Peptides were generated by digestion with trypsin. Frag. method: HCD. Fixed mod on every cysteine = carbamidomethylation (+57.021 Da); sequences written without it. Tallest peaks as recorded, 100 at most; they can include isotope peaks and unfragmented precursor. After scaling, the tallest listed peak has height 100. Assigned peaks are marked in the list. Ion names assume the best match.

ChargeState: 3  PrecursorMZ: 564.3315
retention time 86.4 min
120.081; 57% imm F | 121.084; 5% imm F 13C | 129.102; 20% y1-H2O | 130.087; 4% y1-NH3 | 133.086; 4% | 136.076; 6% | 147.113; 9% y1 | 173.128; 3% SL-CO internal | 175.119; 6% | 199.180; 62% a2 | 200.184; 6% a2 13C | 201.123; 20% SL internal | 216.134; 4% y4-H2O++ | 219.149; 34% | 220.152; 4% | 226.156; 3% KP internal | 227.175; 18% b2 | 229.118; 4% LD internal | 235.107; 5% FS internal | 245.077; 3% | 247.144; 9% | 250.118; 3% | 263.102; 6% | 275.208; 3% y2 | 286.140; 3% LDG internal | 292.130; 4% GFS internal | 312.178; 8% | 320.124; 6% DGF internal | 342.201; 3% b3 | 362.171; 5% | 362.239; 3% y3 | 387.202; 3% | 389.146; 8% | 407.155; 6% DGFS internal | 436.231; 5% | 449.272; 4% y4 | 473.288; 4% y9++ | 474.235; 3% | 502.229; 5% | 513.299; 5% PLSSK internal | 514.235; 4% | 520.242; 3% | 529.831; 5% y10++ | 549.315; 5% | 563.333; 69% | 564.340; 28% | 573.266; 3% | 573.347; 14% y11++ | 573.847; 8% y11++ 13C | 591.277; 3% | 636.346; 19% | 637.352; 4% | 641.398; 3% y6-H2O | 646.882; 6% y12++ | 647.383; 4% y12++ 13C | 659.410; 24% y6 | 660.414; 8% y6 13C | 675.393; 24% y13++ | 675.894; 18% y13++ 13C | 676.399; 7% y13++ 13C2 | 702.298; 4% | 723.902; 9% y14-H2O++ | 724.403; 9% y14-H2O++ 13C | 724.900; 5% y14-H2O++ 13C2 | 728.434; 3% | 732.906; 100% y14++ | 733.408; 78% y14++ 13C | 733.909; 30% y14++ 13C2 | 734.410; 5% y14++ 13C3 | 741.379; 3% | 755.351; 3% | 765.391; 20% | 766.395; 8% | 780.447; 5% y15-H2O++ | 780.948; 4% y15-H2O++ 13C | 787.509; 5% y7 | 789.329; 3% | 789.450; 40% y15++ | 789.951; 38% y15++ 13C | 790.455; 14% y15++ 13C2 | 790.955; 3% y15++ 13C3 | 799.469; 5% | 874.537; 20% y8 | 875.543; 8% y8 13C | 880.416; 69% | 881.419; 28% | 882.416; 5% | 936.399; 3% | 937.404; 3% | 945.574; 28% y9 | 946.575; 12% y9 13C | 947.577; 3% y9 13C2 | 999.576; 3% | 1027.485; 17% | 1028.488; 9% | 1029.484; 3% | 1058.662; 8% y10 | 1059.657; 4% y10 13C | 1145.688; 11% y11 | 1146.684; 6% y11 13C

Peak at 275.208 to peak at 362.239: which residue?
Measured gap 87.031 versus residue mass 87.032: a match to serine (S).

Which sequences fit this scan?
{"ILDGFSLASKPLSSKK": "99%"}

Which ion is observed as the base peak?
The peak at m/z 732.906 comes from y14++, that is, the last 14 residues (DGFSLASKPLSSKK), charge 2+.

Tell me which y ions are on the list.
y1, y2, y3, y4, y6, y7, y8, y9, y10, y11, y12, y13, y14 and y15.

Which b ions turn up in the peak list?
b2 and b3.

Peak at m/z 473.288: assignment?
For m/z 473.288, the assignment is y9++: the last 9 residues (ASKPLSSKK), charge 2+.